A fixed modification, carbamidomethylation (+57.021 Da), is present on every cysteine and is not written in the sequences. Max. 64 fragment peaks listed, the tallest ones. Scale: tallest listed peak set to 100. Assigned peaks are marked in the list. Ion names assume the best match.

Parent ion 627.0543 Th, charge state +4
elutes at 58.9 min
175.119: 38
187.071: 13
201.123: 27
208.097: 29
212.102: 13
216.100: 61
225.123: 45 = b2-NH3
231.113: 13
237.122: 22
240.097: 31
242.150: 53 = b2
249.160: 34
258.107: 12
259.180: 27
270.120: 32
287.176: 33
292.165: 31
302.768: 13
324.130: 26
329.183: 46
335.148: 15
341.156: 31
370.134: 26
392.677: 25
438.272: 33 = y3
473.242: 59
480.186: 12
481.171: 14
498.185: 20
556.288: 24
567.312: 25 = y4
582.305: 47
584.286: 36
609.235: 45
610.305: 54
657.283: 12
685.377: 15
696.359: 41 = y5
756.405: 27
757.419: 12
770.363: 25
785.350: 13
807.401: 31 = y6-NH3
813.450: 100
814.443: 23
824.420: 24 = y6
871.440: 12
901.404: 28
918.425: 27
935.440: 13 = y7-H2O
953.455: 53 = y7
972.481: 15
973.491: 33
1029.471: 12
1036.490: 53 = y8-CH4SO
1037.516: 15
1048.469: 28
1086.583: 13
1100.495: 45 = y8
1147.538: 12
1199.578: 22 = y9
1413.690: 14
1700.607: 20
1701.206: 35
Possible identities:
* LQQFFNHIMFVM(+15.99)EQEEYKK | 90%
Mods: oxidation on M12
Formula: C115H169N27O32S2
Mass error: +0.5 ppm
Intensity explained: 24%
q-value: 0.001

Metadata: Source organism: Drosophila melanogaster. Conditions of this sample: material: flight muscle. Protease used: trypsin. Acquisition details: instrument Q Exactive HF, fragmentation HCD.